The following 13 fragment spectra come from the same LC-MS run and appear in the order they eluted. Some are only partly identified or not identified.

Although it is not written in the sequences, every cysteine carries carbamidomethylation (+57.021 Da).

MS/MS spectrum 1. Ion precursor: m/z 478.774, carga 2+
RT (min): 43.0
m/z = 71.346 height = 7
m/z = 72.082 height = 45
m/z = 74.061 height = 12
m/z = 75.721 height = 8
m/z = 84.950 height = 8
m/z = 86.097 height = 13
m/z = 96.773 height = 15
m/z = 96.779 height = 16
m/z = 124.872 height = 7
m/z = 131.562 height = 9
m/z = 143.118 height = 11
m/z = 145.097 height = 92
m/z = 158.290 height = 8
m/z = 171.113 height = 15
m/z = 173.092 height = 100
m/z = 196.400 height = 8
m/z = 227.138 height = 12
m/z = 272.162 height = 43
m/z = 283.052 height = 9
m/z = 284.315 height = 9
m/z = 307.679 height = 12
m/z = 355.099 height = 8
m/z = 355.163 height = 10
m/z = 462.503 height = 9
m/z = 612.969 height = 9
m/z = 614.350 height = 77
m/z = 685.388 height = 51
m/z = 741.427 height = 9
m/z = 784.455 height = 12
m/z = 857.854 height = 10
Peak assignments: y5 at 614.350, y5 2+ at 307.679, y6 at 685.388, y7 at 784.455, b2 at 173.092, b3 at 272.162, a1 at 74.061, a2 at 145.097, int(AV-CO) at 143.118, int(AV) at 171.113, int(PEQ) at 355.163, V immonium at 72.082, L/I immonium at 86.097
Possible peptides:
#1 TAVAPEQIK (prob. 90%)
Monoisotopic mass: 955.5338 Da | Intensity explained: 75% | Taxon: Bacillus subtilis | Order not fixed by the main ion series: T1-A2, P5-K9

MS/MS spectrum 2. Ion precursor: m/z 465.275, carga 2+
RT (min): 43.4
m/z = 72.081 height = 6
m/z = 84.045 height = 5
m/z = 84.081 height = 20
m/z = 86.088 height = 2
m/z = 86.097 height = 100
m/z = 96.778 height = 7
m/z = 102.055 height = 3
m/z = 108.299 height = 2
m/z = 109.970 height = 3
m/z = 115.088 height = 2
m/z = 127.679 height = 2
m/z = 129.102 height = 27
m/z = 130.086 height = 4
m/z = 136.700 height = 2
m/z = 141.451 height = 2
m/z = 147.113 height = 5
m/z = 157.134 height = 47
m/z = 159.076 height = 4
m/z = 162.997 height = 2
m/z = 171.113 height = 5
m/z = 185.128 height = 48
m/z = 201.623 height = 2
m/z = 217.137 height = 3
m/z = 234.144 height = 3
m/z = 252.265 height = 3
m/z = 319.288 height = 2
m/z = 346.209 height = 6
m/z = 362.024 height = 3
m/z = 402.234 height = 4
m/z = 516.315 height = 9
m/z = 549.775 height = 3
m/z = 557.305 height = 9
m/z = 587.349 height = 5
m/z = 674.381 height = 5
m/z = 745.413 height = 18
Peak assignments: y1 at 147.113, y4 at 346.209, y6 at 516.315, y7 at 587.349, y8 at 674.381, y9 at 745.413, b2 at 185.128, y1-H2O at 129.102, y1-NH3 at 130.086, a2 at 157.134, int(AS) at 159.076, int(GI) at 171.113, K-NH3 immonium at 84.081, L/I immonium at 86.097
Possible peptides:
#1 LAASAGIGAAK (prob. 99%)
Monoisotopic mass: 928.5342 Da | Intensity explained: 81% | Taxon: Bacillus subtilis | Order not fixed by the main ion series: L1-A2, G6-I7, G8-A10

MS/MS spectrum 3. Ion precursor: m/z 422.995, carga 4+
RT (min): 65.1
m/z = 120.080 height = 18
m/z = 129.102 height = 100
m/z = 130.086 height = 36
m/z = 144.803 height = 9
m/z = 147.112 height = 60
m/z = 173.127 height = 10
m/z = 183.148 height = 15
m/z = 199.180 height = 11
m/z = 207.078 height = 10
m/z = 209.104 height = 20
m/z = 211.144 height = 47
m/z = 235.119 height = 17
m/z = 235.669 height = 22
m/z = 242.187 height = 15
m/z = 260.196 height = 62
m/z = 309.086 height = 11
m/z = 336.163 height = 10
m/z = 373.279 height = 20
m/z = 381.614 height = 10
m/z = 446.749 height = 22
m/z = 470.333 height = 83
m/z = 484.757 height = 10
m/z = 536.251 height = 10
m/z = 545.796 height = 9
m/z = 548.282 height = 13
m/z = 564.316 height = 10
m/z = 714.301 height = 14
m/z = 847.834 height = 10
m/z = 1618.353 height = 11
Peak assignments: y1 at 147.112, y2 at 260.196, y3 at 373.279, y4 at 470.333, y4 2+ at 235.669, b3 at 336.163, b5 at 536.251, b10 2+ at 545.796, y1-H2O at 129.102, y1-NH3 at 130.086, y2-H2O at 242.187, int(PL-CO) at 183.148, int(HA) at 209.104, int(PL) at 211.144, int(PH) at 235.119, int(PHAEI) at 548.282
Possible peptides:
#1 TPHAEILKEAEPLLK (prob. 99%)
Monoisotopic mass: 1687.9509 Da | Intensity explained: 78% | Taxon: Bacillus subtilis | Order not fixed by the main ion series: T1-H3, A4-E5, I6-A10

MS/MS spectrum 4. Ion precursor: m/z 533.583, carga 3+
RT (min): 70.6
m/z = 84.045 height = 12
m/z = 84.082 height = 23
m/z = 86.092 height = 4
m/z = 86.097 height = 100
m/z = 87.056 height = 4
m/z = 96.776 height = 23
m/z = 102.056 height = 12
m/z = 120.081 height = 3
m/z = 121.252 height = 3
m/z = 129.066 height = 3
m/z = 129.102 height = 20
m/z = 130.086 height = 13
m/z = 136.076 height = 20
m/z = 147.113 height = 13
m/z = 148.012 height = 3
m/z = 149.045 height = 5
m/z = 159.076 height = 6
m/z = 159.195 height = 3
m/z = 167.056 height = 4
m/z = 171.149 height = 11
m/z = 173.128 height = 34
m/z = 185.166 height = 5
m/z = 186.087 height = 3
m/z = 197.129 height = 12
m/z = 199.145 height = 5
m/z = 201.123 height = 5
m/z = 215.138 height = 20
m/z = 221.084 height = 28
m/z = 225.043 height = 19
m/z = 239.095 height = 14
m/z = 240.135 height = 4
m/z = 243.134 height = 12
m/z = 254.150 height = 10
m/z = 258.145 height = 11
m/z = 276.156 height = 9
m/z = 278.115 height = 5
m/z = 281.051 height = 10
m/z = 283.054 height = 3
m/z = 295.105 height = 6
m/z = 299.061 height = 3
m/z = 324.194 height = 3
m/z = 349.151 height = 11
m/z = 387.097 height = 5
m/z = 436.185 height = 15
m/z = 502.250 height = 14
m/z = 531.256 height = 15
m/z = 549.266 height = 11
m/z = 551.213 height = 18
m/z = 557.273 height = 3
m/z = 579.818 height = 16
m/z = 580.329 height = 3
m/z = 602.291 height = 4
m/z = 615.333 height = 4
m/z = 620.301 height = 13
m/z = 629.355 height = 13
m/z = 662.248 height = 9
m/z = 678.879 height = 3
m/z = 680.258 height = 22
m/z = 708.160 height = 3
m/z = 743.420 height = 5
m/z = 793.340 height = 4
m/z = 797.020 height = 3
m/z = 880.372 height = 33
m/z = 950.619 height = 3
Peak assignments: y1 at 147.113, y2 at 276.156, y3 at 436.185, y4 at 551.213, y5 at 680.258, y6 at 793.340, y7 at 880.372, b2 at 159.076, b5 at 549.266, b6 at 620.301, y1-H2O at 129.102, y1-NH3 at 130.086, y2-H2O at 258.145, y5-H2O at 662.248, b3-H2O at 254.150, b5-H2O at 531.256, b6-H2O at 602.291, int(SI-CO) at 173.128, int(NA) at 186.087, int(SI) at 201.123, int(LE-CO) at 215.138, int(LE) at 243.134, int(YN) at 278.115, int(YNA) at 349.151, E-H2O immonium at 84.045, K-NH3 immonium at 84.082, L/I immonium at 86.097, N immonium at 87.056, E immonium at 102.056, Y immonium at 136.076
Possible peptides:
#1 ASIYNAVSLEDCEK (prob. 99%)
Monoisotopic mass: 1597.7294 Da | Intensity explained: 66% | Taxon: Bacillus subtilis | Order not fixed by the main ion series: A1-S2, I3-N5

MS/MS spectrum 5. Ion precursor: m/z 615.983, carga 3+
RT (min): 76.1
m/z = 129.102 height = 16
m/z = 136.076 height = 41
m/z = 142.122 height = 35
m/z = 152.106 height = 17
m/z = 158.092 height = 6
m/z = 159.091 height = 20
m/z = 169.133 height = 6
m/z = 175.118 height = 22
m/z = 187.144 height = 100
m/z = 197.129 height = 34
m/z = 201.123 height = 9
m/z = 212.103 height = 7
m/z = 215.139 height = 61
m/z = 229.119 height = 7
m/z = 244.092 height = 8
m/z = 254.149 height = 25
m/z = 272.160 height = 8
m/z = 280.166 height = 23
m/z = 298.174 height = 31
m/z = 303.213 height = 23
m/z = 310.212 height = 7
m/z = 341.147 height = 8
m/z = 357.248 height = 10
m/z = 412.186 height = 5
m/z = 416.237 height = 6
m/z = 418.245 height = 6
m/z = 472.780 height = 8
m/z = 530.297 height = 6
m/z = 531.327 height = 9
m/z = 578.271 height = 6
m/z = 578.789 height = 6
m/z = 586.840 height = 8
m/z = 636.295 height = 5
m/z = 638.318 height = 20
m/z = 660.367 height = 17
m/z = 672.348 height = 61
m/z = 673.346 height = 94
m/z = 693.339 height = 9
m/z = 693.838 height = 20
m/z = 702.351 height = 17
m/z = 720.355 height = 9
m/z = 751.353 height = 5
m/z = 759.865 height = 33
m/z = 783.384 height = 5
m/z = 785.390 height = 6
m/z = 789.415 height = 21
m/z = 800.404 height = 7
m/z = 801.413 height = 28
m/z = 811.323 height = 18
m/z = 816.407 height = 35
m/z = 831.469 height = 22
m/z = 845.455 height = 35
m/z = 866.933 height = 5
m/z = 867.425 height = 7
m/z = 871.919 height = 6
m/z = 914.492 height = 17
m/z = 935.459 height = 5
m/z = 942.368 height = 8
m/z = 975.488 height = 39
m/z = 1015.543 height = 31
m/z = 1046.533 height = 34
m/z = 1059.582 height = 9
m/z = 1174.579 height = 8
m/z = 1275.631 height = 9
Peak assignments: y2 at 303.213, y3 at 418.245, y4 at 531.327, y5 at 660.367, y6 at 789.415, y7 at 975.488, y8 at 1046.533, y9 at 1174.579, y10 at 1275.631, y10 2+ at 638.318, y11 2+ at 702.351, y12 2+ at 759.865, y13 2+ at 816.407, y14 2+ at 866.933, b2 at 215.139, b6 at 672.348, b7 at 800.404, y1-H2O at 129.102, y9-H2O 2+ at 578.789, y11-H2O 2+ at 693.339, y11-NH3 2+ at 693.838, y12-NH3 2+ at 751.353, b2-H2O at 197.129, b3-H2O at 310.212, b7-NH3 at 783.384, a2 at 187.144, int(ID-CO) at 201.123, int(ID) at 229.119, int(DQ) at 244.092, W immonium at 159.091
Possible peptides:
#1 LTIDQTQAWEELDRK (prob. 99%)
Monoisotopic mass: 1844.9268 Da | Intensity explained: 53% | Taxon: Bacillus subtilis | Order not fixed by the main ion series: R14-K15
Looks chimeric with: SEVHNEDMYNAIDLATNKLER, 4+, precursor 616.30. Ions: y1 at 175.118, b7 at 811.323, y7 at 831.469, b8 at 942.368, y9 at 1059.582

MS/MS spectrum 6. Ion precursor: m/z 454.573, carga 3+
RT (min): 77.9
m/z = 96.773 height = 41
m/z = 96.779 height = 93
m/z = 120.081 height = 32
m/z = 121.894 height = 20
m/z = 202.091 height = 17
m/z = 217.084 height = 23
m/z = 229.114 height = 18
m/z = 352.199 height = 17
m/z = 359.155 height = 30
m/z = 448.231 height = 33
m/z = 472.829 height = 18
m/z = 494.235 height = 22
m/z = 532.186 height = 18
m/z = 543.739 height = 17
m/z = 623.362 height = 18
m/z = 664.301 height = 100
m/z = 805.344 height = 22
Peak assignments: y3 at 448.231, y5 at 664.301, int(SEAA) at 359.155
Possible peptides:
#1 ILSEAALSESWR (prob. 60%)
#2 something else (prob. 40%)

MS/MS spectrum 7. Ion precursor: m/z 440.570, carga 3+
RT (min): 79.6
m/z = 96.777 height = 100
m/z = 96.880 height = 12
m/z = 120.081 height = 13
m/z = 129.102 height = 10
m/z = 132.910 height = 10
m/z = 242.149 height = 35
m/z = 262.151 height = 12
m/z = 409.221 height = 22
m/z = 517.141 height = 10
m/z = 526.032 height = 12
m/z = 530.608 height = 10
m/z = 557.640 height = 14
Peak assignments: y2 at 262.151, y3 at 409.221, b2 at 242.149, F immonium at 120.081
Possible peptides:
#1 IQLAEDLQFSR (prob. 90%)
Monoisotopic mass: 1318.6881 Da | Intensity explained: 31% | Taxon: Bacillus subtilis | Order not fixed by the main ion series: I1-Q2, L3-Q8, S10-R11

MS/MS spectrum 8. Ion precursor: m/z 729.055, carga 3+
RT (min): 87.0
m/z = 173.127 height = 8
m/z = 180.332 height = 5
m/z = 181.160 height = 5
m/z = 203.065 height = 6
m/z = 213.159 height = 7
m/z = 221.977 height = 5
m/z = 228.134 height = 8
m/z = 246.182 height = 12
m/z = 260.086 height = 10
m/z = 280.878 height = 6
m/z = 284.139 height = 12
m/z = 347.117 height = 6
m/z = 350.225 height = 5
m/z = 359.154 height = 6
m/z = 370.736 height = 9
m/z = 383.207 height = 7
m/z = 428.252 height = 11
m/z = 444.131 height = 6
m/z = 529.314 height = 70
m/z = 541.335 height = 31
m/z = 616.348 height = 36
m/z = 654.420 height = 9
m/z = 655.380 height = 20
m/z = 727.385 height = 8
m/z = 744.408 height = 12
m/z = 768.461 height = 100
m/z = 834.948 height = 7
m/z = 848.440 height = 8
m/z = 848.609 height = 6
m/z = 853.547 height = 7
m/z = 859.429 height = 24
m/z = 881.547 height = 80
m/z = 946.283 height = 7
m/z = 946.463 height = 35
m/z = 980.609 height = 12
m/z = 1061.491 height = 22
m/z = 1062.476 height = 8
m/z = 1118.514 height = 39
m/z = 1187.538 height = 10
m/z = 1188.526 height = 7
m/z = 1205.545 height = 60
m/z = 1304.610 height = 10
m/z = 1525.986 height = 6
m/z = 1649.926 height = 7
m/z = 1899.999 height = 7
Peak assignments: y2 at 246.182, y4 at 529.314, y5 at 616.348, y6 at 744.408, y7 at 859.429, y8 at 946.463, y9 at 1061.491, y10 at 1118.514, y11 at 1205.545, y12 at 1304.610, b2 at 228.134, b6 at 655.380, b7 at 768.461, b8 at 881.547, b9 at 980.609, y6-NH3 at 727.385, y11-H2O at 1187.538, y11-NH3 at 1188.526, a8 at 853.547, int(DS) at 203.065, int(IV) at 213.159, int(SGD) at 260.086, int(PW) at 284.139, int(VSGD) at 359.154, int(PWV) at 383.207, int(LKDA) at 428.252
Possible peptides:
#1 LNLKDAIIVSGDSDQSPWVK (prob. 99%)
Monoisotopic mass: 2184.1426 Da | Intensity explained: 81% | Taxon: Bacillus subtilis | Order not fixed by the main ion series: L1-N2, L3-A6, P17-W18, V19-K20

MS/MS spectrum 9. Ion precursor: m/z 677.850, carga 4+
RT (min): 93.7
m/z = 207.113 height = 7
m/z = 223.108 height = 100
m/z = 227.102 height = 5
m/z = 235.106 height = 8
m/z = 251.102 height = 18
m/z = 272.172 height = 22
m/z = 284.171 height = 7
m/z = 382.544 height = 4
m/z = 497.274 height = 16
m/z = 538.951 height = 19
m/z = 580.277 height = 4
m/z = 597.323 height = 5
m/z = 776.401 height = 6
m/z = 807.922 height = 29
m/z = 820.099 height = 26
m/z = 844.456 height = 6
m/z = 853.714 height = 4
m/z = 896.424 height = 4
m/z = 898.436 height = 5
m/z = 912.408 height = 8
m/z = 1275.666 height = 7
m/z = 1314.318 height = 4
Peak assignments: y2 at 284.171, y6 at 776.401, y10 at 1275.666, y13 2+ at 807.922, y13 3+ at 538.951, y21 3+ at 820.099, b2 at 251.102, b8 at 898.436, b5-H2O at 580.277, a2 at 223.108, int(SF-CO) at 207.113, int(PE) at 227.102, int(SF) at 235.106, int(PELEK) at 597.323
Possible peptides:
#1 SYSFIKDGPVPELEKELYETVHK (prob. 90%)
Monoisotopic mass: 2707.3745 Da | Intensity explained: 78% | Taxon: Bacillus subtilis | Order not fixed by the main ion series: S1-Y2, S3-G8, P9-V10, P11-L13, E14-L17, Y18-V21, H22-K23

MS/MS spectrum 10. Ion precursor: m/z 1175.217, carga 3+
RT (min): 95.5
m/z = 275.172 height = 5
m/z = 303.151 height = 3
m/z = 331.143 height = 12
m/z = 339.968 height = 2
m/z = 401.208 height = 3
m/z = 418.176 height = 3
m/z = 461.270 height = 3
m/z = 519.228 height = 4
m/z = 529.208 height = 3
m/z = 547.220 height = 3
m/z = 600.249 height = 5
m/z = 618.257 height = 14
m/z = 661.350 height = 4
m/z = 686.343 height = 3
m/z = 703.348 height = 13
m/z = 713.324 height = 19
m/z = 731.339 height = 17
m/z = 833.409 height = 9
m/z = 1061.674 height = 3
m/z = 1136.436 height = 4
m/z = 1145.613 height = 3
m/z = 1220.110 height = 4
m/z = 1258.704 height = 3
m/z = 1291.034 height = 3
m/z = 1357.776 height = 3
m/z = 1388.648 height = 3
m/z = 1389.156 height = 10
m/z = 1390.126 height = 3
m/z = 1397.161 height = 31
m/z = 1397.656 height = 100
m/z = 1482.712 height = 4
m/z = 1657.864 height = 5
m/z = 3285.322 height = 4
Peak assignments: y3 at 275.172, y5 at 461.270, y7 at 661.350, y9 at 833.409, y12 at 1145.613, y13 at 1258.704, y14 at 1357.776, y17 at 1657.864, y26 2+ at 1397.161, b4 at 401.208, b6 at 618.257, b7 at 731.339, y26-NH3 2+ at 1388.648, b6-H2O at 600.249, b7-H2O at 713.324, a7 at 703.348, int(CGI) at 331.143, y26-NH3 2+ isotope at 1389.156, y26 2+ isotope at 1397.656
Possible peptides:
#1 LATDCGIPEENCFIMDNGEVLALKGDEASVAGK (prob. 90%)
Monoisotopic mass: 3522.6317 Da | Intensity explained: 85% | Taxon: Bacillus subtilis | Order not fixed by the main ion series: L1-D4, C5-G6, P8-D16, N17-E19, A22-K24, G25-D26, E27-A28, S29-V30, A31-K33

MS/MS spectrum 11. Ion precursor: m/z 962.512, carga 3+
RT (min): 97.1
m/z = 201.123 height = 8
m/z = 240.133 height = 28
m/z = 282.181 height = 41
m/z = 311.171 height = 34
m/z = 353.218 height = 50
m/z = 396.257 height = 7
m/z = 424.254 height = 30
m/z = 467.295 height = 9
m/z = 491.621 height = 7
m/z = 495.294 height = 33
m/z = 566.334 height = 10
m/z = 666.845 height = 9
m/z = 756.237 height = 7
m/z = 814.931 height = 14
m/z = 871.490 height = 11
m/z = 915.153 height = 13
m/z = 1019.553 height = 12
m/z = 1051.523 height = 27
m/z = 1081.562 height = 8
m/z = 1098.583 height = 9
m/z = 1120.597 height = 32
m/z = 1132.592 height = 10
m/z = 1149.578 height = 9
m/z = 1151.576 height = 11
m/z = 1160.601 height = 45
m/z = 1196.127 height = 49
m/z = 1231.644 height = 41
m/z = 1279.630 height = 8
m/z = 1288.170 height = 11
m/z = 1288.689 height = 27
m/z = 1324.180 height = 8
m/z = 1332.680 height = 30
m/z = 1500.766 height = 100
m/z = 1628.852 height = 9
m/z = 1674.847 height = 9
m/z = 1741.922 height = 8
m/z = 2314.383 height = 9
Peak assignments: y9 at 1019.553, y10 at 1120.597, y12 at 1332.680, y12 2+ at 666.845, y14 at 1500.766, y15 at 1628.852, y15 2+ at 814.931, y16 at 1741.922, y16 2+ at 871.490, y21 2+ at 1160.601, y22 2+ at 1196.127, y23 2+ at 1231.644, y24 2+ at 1288.170, y26 3+ at 915.153, b3 at 240.133, b4 at 311.171, b5 at 424.254, b6 at 495.294, b7 at 566.334, y21-H2O 2+ at 1151.576, a5 at 396.257, a6 at 467.295, int(LS) at 201.123, int(PAL) at 282.181, int(APAL) at 353.218
Possible peptides:
#1 AAPALAAGCTFIIKPAPDTPLSAYELAR (prob. 90%)
Monoisotopic mass: 2884.5157 Da | Intensity explained: 82% | Taxon: Bacillus subtilis | Order not fixed by the main ion series: G8-I12, P15-A16, P17-D18, P20-R28

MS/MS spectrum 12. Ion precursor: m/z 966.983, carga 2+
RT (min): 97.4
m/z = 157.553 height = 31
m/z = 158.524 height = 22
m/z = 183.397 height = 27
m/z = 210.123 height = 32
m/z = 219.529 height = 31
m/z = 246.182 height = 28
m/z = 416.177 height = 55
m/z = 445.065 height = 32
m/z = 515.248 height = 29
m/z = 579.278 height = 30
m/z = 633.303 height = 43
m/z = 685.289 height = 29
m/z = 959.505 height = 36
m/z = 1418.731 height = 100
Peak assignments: y2 at 246.182, y5 at 633.303, y8 at 959.505, y12 at 1418.731, b4 at 416.177, b5 at 515.248
Possible peptides:
#1 GDKDVNTLMNVLEEEVK (prob. 90%)
Monoisotopic mass: 1931.9510 Da | Intensity explained: 55% | Taxon: Bacillus subtilis | Order not fixed by the main ion series: G1-D4, N6-M9, N10-L12, V16-K17

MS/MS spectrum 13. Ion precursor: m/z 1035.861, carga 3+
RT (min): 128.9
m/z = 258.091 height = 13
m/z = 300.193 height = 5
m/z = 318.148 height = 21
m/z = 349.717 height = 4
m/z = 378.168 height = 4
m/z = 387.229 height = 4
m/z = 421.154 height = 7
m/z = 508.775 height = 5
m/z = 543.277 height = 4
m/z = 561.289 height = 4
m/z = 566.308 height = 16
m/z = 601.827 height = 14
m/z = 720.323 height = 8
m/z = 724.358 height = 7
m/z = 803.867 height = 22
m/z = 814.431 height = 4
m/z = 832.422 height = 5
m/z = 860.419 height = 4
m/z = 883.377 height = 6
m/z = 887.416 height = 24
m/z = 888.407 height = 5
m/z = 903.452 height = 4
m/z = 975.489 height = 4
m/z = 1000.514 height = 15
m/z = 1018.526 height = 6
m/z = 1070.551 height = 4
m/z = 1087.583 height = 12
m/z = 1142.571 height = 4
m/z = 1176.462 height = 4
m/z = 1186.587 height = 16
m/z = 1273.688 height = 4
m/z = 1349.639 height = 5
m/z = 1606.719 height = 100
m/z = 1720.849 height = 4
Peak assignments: y5 at 561.289, y6 at 724.358, y7 at 887.416, y8 at 1000.514, y9 at 1186.587, y10 at 1349.639, y12 at 1606.719, y12 2+ at 803.867, y13 2+ at 860.419, b3 at 300.193, b4 at 387.229, b10 at 1018.526, b13 at 1273.688, y5-H2O at 543.277, b9-NH3 at 888.407, int(PC) at 258.091, int(PCY) at 421.154, int(PCYWL) at 720.323
Possible peptides:
#1 SVLSGNFAEILAALLPCYWLYYEVGEK (prob. 90%)
Monoisotopic mass: 3104.5569 Da | Intensity explained: 69% | Taxon: Bacillus subtilis | Order not fixed by the main ion series: S1-L3, G5-I10, L11-A13, P16-C17, E23-K27

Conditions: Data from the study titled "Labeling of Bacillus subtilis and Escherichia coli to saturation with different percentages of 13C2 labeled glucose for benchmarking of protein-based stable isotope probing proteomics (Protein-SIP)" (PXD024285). The study covers Escherichia coli and Bacillus subtilis subsp. subtilis 6051-HGW. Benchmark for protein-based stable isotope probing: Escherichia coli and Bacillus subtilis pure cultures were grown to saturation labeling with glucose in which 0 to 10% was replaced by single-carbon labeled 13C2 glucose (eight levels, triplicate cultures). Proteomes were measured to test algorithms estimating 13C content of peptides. Sample conditions: strain: ATCC 6051; material: cells; medium: Bacillus minimal medium with glucose; treatment: glucose-2-13C labeling; dose: 0% 13C2 glucose (natural abundance). Peptides were generated by digestion with trypsin. Spectra were recorded on Q Exactive Plus using HCD fragmentation.